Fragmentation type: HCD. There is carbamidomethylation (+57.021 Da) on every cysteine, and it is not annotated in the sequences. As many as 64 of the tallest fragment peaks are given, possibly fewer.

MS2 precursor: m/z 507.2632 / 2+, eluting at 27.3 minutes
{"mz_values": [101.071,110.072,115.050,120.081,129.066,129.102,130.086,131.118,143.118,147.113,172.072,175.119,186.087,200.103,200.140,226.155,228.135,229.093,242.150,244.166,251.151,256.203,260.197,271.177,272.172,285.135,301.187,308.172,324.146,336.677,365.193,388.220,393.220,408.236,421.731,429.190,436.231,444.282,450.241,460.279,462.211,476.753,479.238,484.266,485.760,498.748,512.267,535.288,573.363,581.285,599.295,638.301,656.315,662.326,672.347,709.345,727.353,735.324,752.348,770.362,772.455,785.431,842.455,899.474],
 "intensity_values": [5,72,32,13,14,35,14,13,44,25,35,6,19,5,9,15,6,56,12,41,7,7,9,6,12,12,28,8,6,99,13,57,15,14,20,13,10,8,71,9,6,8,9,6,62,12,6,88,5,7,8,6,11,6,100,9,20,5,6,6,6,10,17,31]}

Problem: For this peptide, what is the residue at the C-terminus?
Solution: Lysine (K).

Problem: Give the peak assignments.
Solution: 110.072 Imm-H; 115.050 b1; 120.081 Imm-F; 129.102 y1-H2O; 130.086 y1-NH3; 147.113 y1; 172.072 b2; 226.155 y2-H2O; 228.135 GGL internal; 229.093 b3; 244.166 y2; 251.151 LH internal; 285.135 HF internal; 301.187 y3; 308.172 GLH internal; 336.677 y6^2; 365.193 GGLH internal; 388.220 y4; 393.220 y7^2; 421.731 y8^2; 429.190 HFSG internal; 450.241 y9^2; 479.238 b5; 498.748 parent-NH3^2; 535.288 y5; 672.347 y6; 752.348 b8-H2O; 770.362 b8; 785.431 y7; 842.455 y8; 899.474 y9

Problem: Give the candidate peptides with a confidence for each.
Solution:
* (carb)-AGGLHFSGPK | 0.99

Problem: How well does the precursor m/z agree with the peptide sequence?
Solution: Expected m/z 507.2618; deviation +2.8 ppm.

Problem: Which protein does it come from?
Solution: Neuroblast differentiation-associated protein AHNAK (AHNAK, Q09666), residues 5614 to 5623.

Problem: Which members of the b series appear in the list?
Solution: b1, b2, b3, b5 and b8.

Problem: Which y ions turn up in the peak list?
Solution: y1, y2, y3, y4, y5, y6, y7, y8 and y9.